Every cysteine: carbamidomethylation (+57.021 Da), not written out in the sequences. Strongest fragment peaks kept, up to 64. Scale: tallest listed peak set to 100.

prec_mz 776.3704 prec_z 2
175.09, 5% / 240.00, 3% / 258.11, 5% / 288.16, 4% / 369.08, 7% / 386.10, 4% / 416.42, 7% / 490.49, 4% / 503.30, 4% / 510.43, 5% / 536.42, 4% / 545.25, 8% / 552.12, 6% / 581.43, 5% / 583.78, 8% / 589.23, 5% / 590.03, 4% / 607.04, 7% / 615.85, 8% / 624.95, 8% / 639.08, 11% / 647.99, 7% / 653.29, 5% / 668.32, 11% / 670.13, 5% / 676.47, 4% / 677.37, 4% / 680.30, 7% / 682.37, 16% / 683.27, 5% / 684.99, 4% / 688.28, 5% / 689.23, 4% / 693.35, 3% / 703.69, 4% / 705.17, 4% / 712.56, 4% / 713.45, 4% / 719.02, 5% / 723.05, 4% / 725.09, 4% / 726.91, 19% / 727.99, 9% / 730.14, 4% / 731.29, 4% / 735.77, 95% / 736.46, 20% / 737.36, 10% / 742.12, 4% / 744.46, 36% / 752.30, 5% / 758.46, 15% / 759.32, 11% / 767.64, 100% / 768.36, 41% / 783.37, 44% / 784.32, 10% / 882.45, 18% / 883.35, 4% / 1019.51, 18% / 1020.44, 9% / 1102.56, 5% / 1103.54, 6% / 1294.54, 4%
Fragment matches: 175.09 = y1+, 288.16 = y2+, 545.25 = y4+, 682.37 = y5+, 783.37 = y6+, 882.45 = y7+, 1019.51 = y8+, 510.43 = y8++, 583.78 = y9++, 1294.54 = y10+, 647.99 = y10++, 258.11 = b2+, 386.10 = b3+, 670.13 = b5+, 639.08 = y10-H2O++, 240.00 = b2-H2O+, 369.08 = b3-NH3+, 653.29 = b5-NH3+, 752.30 = b6-NH3+, 767.64 = precursor-H2O++, 768.36 = precursor-NH3++, 683.27 = y5+ isotope, 784.32 = y6+ isotope, 883.35 = y7+ isotope, 1020.44 = y8+ isotope
Peptide call: QEQM[Oxidation]HVTHEQIR (0.99)
Modifications: oxidation on M4
Molecular formula: C63H102N22O22S
Share of listed intensity explained: 49%
Bond coverage: 9 of 11
From protein: Titin (TTN, Q8WZ42)
Location: 503-514
Organism: Homo sapiens
Observed mass: 1550.726 Da

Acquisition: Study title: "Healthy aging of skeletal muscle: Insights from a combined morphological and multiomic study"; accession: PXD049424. The origin of the sample is Homo sapiens. Experimental condition: material: skeletal muscle biopsy; clinical group: healthy (no neuromuscular disorder); extract: whole tissue protein lysate, tryptic digest. enzyme=trypsin. Run on Orbitrap Fusion Lumos, fragmented with HCD. Fragment tolerance: 0.5 m/z.